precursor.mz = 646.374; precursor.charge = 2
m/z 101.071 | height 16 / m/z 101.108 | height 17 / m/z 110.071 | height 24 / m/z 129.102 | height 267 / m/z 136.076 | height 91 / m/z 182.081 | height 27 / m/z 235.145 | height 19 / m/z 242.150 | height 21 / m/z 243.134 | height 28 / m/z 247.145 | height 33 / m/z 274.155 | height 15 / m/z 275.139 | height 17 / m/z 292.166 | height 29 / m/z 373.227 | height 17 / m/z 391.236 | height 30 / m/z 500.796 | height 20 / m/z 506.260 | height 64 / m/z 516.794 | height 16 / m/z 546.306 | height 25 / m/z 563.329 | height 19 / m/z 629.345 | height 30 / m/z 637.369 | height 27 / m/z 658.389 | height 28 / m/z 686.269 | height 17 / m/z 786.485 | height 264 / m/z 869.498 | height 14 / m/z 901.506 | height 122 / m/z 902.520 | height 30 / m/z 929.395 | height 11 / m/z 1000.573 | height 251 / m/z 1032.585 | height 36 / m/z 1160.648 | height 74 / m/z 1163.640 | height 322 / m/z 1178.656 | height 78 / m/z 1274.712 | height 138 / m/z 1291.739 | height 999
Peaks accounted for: 1291.739 = precursor; 1163.640 = y9; 786.485 = y6; 1000.573 = y8; 901.506 = y7; 136.076 = imm. Y; 1160.648 = b9; 506.260 = b4; 1032.585 = b8; 391.236 = b3; 292.166 = b2; 243.134 = y2-17; 658.389 = y5; 637.369 = precursor-18^2; 242.150 = y2-18; 500.796 = y8^2; 101.108 = a1; 373.227 = b3-18; 275.139 = b2-17; 516.794 = b8^2; 101.071 = imm. Q; 274.155 = b2-18
Match: KYVDKRLEQL, probability 99%
Modifications: none
Intensity explained: 77%
Cleavages seen: 7 of 9
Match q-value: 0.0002
Residues whose order the peaks leave open: R6-E8

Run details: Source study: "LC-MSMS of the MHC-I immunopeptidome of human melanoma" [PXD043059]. Derived from Homo sapiens. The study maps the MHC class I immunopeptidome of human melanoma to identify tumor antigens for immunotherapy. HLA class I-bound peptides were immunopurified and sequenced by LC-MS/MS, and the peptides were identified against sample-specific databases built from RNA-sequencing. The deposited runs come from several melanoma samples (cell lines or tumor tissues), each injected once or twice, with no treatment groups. Sample conditions: extract: MHC class I immunoprecipitated peptides. Was there a digestion step? No, the peptides were measured without protease treatment. The experiment used orbitrap as its mass spectrometer.